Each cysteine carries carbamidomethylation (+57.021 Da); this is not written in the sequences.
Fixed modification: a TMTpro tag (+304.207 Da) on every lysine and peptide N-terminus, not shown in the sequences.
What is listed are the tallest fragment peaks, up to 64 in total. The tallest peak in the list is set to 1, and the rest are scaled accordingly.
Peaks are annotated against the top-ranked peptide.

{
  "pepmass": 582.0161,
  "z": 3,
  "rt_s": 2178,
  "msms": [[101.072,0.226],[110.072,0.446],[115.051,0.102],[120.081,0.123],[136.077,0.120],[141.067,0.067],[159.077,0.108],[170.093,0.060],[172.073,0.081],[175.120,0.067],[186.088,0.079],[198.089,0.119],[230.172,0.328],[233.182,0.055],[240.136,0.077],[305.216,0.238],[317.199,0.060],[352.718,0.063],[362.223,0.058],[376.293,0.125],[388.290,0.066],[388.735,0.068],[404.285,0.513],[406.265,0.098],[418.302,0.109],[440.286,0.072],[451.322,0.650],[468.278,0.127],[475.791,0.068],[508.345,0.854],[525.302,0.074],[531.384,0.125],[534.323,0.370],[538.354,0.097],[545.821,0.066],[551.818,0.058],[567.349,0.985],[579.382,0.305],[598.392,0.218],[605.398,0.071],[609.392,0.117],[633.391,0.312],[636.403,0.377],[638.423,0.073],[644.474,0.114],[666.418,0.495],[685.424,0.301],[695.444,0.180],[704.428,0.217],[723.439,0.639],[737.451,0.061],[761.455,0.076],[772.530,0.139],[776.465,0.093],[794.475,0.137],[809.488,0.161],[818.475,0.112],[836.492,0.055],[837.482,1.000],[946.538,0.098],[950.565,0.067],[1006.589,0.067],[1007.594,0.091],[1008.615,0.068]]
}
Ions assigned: imm Y (136.077), int GT-H2O (141.067), int GT (159.077), int GN (172.073), int GAG (186.088), tag ion (305.216), a(1)+ (376.293), y(6)-H2O++ (388.735), b(1)+ (404.285), y(1)+ (451.322), y(2)+ (508.345), b(2)+ (567.349), y(3)+ (579.382), y(4)+ (636.403), a(3)+ (638.423), b(3)+ (666.418), a(4)+ (695.444), b(4)+ (723.439), y(5)+ (737.451), y(6)-H2O+ (776.465), y(6)+ (794.475), a(5)+ (809.488), b(5)+ (837.482), b(6)+ (950.565), b(7)+ (1007.594)
Suggested sequence: VYVGNLGTGAGK
Estimated probability: 0.99
Monoisotopic mass: 1743.0176 Da
Mass error: +5.1 ppm
Cleavages seen: 11 of 11
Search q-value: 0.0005
From protein: Serine/arginine-rich splicing factor 7 (Srsf7, Q8BL97)
Organism: Mus musculus
Neutral mass: 1743.026 Da

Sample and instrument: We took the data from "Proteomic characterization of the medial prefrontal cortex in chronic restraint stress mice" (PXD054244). Origin (species): Mus musculus. Conditions of this sample: material: medial prefrontal cortex. Digest: trypsin. Analysis was carried out on Orbitrap Fusion Lumos.